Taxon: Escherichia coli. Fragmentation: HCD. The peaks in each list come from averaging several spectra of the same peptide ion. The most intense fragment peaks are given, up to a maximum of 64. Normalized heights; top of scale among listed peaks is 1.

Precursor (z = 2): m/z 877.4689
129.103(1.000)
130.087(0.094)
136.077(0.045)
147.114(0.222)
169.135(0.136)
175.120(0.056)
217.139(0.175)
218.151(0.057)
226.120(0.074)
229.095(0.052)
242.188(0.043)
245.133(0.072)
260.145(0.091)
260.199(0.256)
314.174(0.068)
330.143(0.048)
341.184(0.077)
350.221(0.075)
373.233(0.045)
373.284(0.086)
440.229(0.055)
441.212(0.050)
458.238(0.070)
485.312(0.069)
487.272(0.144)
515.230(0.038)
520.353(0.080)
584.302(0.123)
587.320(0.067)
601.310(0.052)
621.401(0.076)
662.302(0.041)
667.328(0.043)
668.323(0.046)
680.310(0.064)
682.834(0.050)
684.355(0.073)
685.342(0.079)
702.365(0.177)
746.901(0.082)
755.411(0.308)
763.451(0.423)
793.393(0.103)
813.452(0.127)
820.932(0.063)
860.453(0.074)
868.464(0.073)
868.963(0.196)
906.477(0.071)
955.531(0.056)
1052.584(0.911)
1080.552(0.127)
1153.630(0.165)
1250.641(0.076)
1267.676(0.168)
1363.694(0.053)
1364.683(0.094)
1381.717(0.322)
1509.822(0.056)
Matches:
- LMKNNTPGNYTFILK 0.99
Modified residues: none
Calculated mass: 1752.9233 Da
Protein: Uncharacterized protein YciO (yciO, P0AFR4)
Peak assignments: 129.103 (y(1)-H2O), 130.087 (y(1)-NH3), 136.077 (Imm-Y), 147.114 (y(1)), 217.139 (a(2)), 229.095 (NN internal), 242.188 (y(2)-H2O), 245.133 (b(2)), 260.145 (MK internal), 260.199 (y(2)), 330.143 (NNT internal), 373.233 (b(3)), 373.284 (y(3)), 458.238 (KNNT internal), 487.272 (b(4)), 520.353 (y(4)), 601.310 (b(5)), 621.401 (y(5)), 680.310 (PGNYTF internal), 684.355 (b(6)-H2O), 685.342 (b(6)-NH3), 702.365 (b(6)), 746.901 (y(13)-NH3++), 755.411 (y(13)++), 820.932 (y(14)++), 868.464 (prec-H2O++), 868.963 (prec-NH3++), 955.531 (y(8)), 1052.584 (y(9)), 1153.630 (y(10)), 1250.641 (y(11)-NH3), 1267.676 (y(11)), 1381.717 (y(12)), 1509.822 (y(13))